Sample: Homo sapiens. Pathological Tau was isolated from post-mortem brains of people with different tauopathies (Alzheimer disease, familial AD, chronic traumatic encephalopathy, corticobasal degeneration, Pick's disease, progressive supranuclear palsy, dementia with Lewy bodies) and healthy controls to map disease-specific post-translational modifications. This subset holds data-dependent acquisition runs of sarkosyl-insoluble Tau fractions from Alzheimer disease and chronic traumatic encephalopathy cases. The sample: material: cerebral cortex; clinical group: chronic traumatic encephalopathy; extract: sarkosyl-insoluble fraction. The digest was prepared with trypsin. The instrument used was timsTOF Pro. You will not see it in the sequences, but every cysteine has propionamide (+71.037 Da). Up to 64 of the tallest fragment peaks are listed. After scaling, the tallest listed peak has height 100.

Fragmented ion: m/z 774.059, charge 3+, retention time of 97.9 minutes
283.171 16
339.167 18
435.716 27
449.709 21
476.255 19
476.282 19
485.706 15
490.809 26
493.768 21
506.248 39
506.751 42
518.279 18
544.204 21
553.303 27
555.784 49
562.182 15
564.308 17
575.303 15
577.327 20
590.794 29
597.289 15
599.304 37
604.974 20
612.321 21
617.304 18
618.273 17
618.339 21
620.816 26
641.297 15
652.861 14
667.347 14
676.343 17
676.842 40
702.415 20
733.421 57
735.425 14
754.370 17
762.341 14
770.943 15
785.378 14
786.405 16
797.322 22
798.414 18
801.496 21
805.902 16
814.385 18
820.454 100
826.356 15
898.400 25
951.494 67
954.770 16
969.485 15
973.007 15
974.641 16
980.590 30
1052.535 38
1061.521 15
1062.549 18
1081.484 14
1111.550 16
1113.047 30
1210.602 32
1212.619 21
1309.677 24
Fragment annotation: y4 = 476.28, y5 = 577.33, y7 = 733.42, y8 = 820.45, y9 = 951.49, y9^2+ = 476.26, y10 = 1052.54, y12 = 1210.60, y13 = 1309.68, y20^2+ = 1061.52, b8 = 898.40, b8^2+ = 449.71, b9^2+ = 506.25, b10^2+ = 555.78, b11^2+ = 599.30, y12-NH3^2+ = 597.29, b11-NH3^2+ = 590.79, b13-H2O^2+ = 676.34, b15-H2O^2+ = 785.38, b16-NH3^2+ = 814.39, b9^2+ M+1 = 506.75
Peptide: PTYGDLNHLVSATMSGVTTSLR (very strong, 99%)
Mods: none
Formula: C99H162N28O34S
Bond coverage: 11 of 21
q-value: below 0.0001
Precursor neutral mass: 2319.155 Da
Termini: one end was not made by the enzyme
Order taken from the database: P1-T2, Y3-H8, G16-V17, T19-R22